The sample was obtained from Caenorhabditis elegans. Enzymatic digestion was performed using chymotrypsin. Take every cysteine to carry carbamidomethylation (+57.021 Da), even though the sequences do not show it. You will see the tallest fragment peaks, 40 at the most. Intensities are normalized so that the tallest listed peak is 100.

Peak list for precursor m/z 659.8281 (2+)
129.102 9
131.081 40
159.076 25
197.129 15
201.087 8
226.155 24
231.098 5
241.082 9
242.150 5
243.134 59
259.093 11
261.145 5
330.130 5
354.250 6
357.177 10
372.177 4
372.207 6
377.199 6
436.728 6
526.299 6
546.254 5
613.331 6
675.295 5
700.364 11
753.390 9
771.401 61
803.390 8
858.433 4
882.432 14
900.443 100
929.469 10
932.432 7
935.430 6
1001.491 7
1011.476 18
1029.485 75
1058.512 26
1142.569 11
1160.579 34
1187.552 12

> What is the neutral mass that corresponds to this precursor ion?
1317.642 Da, the result of (m/z minus 1.00728) times 2.

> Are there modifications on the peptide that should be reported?
Negative.

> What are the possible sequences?
* SAPKKGDSSAEEL, firm

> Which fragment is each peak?
771.401 is b8+; 243.134 is y2-H2O+; 131.081 is a2+; 1160.579 is y11+; 1058.512 is b11+; 159.076 is b2+; 226.155 is PK internal; 1187.552 is b12+; 1142.569 is y11-H2O+; 259.093 is EE internal; 929.469 is b10+; 241.082 is EE-H2O internal; 753.390 is b8-H2O+; 201.087 is AE internal; 354.250 is PKK internal; 377.199 is b8-H2O++; 935.430 is y9+; 613.331 is PKKGDS internal; 526.299 is PKKGD internal; 261.145 is y2+; 231.098 is EE-CO internal; 330.130 is AEE internal; 858.433 is b9+; 372.177 is y3-H2O+

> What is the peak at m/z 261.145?
You are looking at y2+ at m/z 261.145, which corresponds to the last 2 residues (EL), charge 1+.

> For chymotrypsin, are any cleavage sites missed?
It has none.